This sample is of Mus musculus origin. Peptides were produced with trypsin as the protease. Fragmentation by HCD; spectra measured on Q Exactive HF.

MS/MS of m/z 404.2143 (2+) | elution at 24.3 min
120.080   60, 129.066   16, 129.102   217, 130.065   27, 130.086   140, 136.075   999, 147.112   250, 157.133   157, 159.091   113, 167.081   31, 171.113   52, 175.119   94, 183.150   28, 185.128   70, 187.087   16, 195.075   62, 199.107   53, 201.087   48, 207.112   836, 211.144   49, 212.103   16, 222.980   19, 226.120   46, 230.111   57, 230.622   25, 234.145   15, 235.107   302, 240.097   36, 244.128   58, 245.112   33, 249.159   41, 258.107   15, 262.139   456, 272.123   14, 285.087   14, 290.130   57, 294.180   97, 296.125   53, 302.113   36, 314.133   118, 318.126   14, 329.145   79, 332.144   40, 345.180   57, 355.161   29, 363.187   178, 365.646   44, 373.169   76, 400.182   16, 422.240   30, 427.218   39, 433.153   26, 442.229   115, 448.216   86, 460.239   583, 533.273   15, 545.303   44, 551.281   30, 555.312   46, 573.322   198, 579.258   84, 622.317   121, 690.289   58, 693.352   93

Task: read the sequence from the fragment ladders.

Precursor m/z 404.2143 at 2+ works out to 806.414 Da neutral mass.

y series, C-terminal end first, starting from the mass of water plus a proton (19.018):
y1 147.112: +128.094 = K
y2 262.139: +115.027 = D
y3 363.187: +101.048 = T
y4 460.239: +97.052 = P
y5 573.322: +113.083 = L/I
Intact peptide (MH+) less the final y ion: 234.10 = a gap, perhaps A + Y, or F + S, or H + P

Reading, N- to C-terminus: (234.10 Da)LPTDK (unresolved stretches are given as masses). Read L as L or I.

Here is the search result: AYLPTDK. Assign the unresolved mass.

AY weighs 234.100, for the gap of 234.10.
The peptide's calculated mass is 806.417 Da.

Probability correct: 99%
Identified fragments: 129.102 y1-H2O, 130.086 y1-NH3, 136.075 Y immonium, 147.112 y1, 171.113 internal-PT-CO, 183.150 internal-LP-CO, 199.107 internal-PT, 207.112 a2, 211.144 internal-LP, 230.622 y4^2, 235.107 b2, 244.128 y2-H2O, 245.112 y2-NH3, 262.139 y2, 296.125 internal-PTD-H2O, 314.133 internal-PTD, 345.180 y3-H2O, 363.187 y3, 427.218 internal-LPTD, 442.229 y4-H2O, 460.239 y4, 555.312 y5-H2O, 573.322 y5